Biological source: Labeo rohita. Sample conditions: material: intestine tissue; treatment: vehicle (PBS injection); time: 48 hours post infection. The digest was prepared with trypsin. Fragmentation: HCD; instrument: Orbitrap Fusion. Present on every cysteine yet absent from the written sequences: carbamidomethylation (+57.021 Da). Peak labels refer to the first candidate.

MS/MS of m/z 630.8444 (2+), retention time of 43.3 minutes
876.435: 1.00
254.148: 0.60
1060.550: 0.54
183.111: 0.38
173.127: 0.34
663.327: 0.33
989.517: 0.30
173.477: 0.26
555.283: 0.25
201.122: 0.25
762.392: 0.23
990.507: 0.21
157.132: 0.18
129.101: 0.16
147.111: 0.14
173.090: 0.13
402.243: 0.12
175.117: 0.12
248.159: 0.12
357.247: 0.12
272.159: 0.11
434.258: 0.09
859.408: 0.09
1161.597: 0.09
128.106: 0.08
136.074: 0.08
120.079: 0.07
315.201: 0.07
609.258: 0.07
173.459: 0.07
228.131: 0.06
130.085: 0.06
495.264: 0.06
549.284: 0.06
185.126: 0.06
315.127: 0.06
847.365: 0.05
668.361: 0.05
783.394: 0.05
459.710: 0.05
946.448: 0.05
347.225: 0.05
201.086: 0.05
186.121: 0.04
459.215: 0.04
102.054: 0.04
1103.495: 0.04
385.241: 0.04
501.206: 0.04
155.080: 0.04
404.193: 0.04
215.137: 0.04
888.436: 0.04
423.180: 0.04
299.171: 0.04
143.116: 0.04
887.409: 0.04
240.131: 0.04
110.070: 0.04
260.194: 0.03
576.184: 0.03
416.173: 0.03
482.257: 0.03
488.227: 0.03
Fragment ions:
- y1-H2O, 129.101
- y1-NH3, 130.085
- y1, 147.111
- TA-H2O internal, 155.080
- AI-CO internal, 157.132
- TA internal, 173.090
- a2, 173.127
- b2-H2O, 183.111
- AI internal, 185.126
- b2, 201.122
- IN internal, 228.131
- y2, 248.159
- b3-H2O, 254.148
- b3, 272.159
- AIN internal, 299.171
- y3, 347.225
- a4, 357.247
- b4, 385.241
- VNDS internal, 416.173
- y4, 434.258
- b5-NH3, 482.257
- y9²⁺, 495.264
- y5, 549.284
- y6, 663.327
- y7, 762.392
- y8-NH3, 859.408
- y8, 876.435
- y9, 989.517
- y10, 1060.550
- y11, 1161.597
Top candidate: VTAINVNDSVTK (99%)
Monoisotopic mass: 1259.6721 Da
Explained intensity: 71%
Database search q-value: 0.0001
Measured neutral mass: 1259.674 Da
Order taken from the database: none